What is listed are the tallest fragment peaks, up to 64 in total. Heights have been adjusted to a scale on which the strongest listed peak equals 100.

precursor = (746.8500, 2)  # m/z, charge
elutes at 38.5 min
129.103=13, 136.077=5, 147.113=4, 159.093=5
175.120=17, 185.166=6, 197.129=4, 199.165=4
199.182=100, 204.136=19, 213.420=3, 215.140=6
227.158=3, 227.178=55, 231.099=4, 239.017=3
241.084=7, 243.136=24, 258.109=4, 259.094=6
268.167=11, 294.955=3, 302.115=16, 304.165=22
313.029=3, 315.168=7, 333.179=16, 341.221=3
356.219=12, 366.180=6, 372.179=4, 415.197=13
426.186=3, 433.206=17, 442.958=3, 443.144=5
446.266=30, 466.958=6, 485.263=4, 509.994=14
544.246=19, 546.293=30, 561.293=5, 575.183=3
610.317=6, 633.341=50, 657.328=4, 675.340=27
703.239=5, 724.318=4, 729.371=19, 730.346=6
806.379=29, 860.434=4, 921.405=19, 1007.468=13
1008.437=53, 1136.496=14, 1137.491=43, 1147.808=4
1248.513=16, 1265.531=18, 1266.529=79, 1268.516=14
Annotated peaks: 175.120 y1, 199.182 a2, 215.140 LE-CO internal, 227.178 b2, 231.099 EE-CO internal, 241.084 EE-H2O internal, 243.136 LE internal, 259.094 EE internal, 304.165 y2, 356.219 b3, 372.179 LEE internal, 415.197 y3-H2O, 433.206 y3, 485.263 b4, 546.293 y4, 657.328 y5-H2O, 675.340 y5, 806.379 y6, 921.405 y7, 1008.437 y8, 1137.491 y9, 1248.513 y10-H2O, 1266.529 y10
Best match: LLEESN[+0.9840]MELEER
Match probability: 99%
Mods: deamidation on N6 | Calculated mass: 1491.6763 Da | Precursor error: +6.1 ppm | Protein: Kinesin-like protein KIF3A (KIF3A, Q9Y496) | Protein positions: 496-507 | Precursor neutral mass: 1491.685 Da

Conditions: Taxonomy: Homo sapiens. Digestion of the proteins employed trypsin. The experiment used HCD for fragmentation.